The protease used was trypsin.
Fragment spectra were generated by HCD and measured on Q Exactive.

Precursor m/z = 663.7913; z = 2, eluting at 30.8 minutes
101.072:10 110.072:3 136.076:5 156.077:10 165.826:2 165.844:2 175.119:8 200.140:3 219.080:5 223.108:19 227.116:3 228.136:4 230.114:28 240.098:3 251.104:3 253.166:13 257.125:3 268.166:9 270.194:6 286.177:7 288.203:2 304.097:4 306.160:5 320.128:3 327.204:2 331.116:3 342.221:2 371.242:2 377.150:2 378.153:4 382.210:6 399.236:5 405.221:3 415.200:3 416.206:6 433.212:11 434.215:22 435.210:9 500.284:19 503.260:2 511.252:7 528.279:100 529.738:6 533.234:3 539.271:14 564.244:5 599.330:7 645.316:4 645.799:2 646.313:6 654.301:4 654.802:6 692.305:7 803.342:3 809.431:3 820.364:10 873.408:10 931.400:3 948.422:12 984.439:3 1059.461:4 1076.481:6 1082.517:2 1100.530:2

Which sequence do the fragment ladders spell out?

Given a precursor m/z of 663.7913 and a charge of 2+, the neutral mass equals 1325.568 Da.

Stepping through the y ions from the C-terminus, beginning from water plus a proton (19.018):
y1 175.119: +156.101 = R
y2 306.160: +131.041 = M
y4 564.244: +258.084 = tentatively E + E
y5 692.305: +128.061 = Q
y6 820.364: +128.059 = Q
y7 948.422: +128.058 = Q
y8 1076.481: +128.059 = Q
MH+ - last y ion: 250.09 = maybe S + Y; order not shown

Result: [250.09 Da]QQQQ[258.084 Da]MR, incomplete where a mass is shown.

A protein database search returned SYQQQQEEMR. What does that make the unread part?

- SY: calculated 250.095, observed 250.09
- EE: calculated 258.085, observed 258.084
Calculated mass 1325.567 Da; observed 1325.568 Da.

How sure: secure
What each peak is:
ion	m/z
Q immonium	101.072
Y immonium	136.076
y1	175.119
a2	223.108
b2	251.104
y2	306.160
y8-H2O^2	529.738
y4	564.244
y5	692.305
y6-NH3	803.342
y6	820.364
y7-NH3	931.400
y7	948.422
y8-NH3	1059.461
y8	1076.481
Another precursor seems to contribute: QVVQPTGDGGGGAGK/2 at m/z 664.33, with b2 228.136, b3 327.204, y7 503.260, y11 873.408, y13 1100.530